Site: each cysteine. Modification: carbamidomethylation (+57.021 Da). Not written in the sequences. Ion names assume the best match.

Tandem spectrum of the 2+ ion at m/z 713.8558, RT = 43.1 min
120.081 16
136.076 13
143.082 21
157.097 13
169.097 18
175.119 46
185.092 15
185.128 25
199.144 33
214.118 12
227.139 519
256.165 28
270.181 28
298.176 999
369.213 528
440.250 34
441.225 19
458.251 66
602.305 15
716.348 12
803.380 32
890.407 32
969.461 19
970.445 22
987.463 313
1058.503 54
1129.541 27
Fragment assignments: {"175.119": "y1+", "458.251": "y3+", "602.305": "y5+", "716.348": "y6+", "803.380": "y7+", "890.407": "y8+", "987.463": "y9+", "1058.503": "y10+", "1129.541": "y11+", "227.139": "b2+", "298.176": "b3+", "369.213": "b4+", "440.250": "b5+", "969.461": "b11+", "441.225": "y3-NH3+", "970.445": "y9-NH3+", "199.144": "a2+", "270.181": "a3+", "143.082": "int(AA)", "157.097": "int(PS-CO)", "169.097": "int(AP)", "185.092": "int(PS)", "185.128": "int(LA)", "214.118": "int(AAA)", "256.165": "int(LAA)"}
Rank 1: [+42.0106]-ALAAAPSSNGSPWR
Match confidence: firm
Chemical formula: C62H95N19O20
Precursor mass error: -2.1 ppm
Bond coverage: 10 of 13
Protein: Large ribosomal subunit protein mL46 (MRPL46, Q9H2W6)
Location: 33-46
Taxon: Homo sapiens
Residues whose order the peaks leave open: A1-L2, G10-S11, P12-W13

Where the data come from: This one is from Homo sapiens. Fragment ions were generated by HCD.